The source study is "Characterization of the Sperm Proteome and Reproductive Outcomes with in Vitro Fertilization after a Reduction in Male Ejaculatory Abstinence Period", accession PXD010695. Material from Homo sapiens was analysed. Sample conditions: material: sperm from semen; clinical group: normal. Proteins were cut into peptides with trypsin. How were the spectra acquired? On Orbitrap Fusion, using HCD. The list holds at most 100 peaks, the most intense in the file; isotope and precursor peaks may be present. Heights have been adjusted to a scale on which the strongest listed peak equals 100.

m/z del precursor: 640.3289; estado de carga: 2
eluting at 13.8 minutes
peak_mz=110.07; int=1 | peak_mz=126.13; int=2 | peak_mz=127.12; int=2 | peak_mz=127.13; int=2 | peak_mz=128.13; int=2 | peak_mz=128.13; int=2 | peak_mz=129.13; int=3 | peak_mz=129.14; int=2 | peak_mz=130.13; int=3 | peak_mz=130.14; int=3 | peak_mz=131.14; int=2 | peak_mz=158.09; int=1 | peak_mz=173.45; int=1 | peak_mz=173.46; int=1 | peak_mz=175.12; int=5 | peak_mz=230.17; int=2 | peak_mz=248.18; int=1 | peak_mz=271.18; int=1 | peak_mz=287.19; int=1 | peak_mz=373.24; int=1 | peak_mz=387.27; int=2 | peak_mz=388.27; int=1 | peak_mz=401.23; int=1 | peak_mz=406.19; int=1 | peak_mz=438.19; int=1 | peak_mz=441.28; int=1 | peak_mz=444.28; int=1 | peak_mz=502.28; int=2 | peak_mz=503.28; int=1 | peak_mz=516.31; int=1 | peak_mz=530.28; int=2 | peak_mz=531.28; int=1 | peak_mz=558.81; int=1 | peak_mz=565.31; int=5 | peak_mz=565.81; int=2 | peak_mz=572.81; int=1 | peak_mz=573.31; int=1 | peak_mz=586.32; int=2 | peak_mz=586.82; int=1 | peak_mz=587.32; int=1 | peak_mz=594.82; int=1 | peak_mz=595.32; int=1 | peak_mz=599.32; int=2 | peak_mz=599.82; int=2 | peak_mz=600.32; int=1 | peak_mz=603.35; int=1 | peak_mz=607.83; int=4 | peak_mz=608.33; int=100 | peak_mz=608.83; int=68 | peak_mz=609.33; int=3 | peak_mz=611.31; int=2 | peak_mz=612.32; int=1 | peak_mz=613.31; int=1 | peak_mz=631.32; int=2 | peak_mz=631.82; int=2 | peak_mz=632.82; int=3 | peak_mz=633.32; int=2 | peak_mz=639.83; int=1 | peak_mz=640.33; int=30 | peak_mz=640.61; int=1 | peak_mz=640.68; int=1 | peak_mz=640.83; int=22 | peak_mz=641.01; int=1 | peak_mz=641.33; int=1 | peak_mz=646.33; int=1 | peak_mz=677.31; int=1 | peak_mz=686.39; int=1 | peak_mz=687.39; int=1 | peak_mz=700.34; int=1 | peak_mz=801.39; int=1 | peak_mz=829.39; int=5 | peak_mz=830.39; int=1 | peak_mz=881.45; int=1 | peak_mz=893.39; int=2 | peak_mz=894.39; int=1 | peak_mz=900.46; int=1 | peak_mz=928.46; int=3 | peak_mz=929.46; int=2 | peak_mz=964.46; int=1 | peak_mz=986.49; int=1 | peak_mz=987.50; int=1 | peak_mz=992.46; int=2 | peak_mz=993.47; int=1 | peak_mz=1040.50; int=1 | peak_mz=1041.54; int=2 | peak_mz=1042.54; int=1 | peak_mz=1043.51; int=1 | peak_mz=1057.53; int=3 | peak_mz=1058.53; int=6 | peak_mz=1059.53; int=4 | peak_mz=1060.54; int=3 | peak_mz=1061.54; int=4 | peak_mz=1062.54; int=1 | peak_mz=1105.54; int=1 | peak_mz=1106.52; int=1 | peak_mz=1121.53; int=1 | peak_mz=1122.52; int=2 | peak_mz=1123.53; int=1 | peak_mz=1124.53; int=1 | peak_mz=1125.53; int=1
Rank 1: (tmt)-GNEM(ox)SEVLR
Reliability: 90%
Elemental formula: C49[13C]4H91N14[15N]O19S
Intensity explained: 81%
Bonds covered: 8 of 8
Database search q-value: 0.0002
Source protein: V-type proton ATPase catalytic subunit A (ATP6V1A, P38606)
Position in protein: 281-289
Measured neutral mass: 1278.643 Da
Interpreted peaks: y1 at 175.12, y3 at 387.27, y4 at 516.31, y5 at 603.35, b1 at 287.19, b2 at 401.23, b3 at 530.28, b4 at 677.31, b6 at 893.39, b7 at 992.46, b8 at 1105.54, y1-17 at 158.09, y2-17 at 271.18, y5-17 at 586.32, y6-64 at 686.39, y8-64 at 929.46, b4-64 at 613.31, b5-64 at 700.34, b6-64 at 829.39, b7-64 at 928.46, b8-64 at 1041.54, a2 at 373.24, a3 at 502.28, a7 at 964.46, prec-64^2+ at 608.33, prec-18^2+ at 631.32, prec^2+ at 640.33, whole tag at 230.17, reporter ion at 126.13, reporter ion at 127.12, reporter ion at 127.13, reporter ion at 128.13, reporter ion at 128.13, reporter ion at 129.13, reporter ion at 129.14, reporter ion at 130.13, reporter ion at 130.14, reporter ion at 131.14, y3 M+1 at 388.27, a3 M+1 at 503.28, b3 M+1 at 531.28, y5-17 M+1 at 587.32, prec-64^2+ M+1 at 608.83, prec-64^2+ M+2 at 609.33, prec-18^2+ M+1 at 631.82, prec^2+ M+1 at 640.83, prec^2+ M+2 at 641.33, y6-64 M+1 at 687.39, b6-64 M+1 at 830.39, b6 M+1 at 894.39, b7 M+1 at 993.47, b8-64 M+1 at 1042.54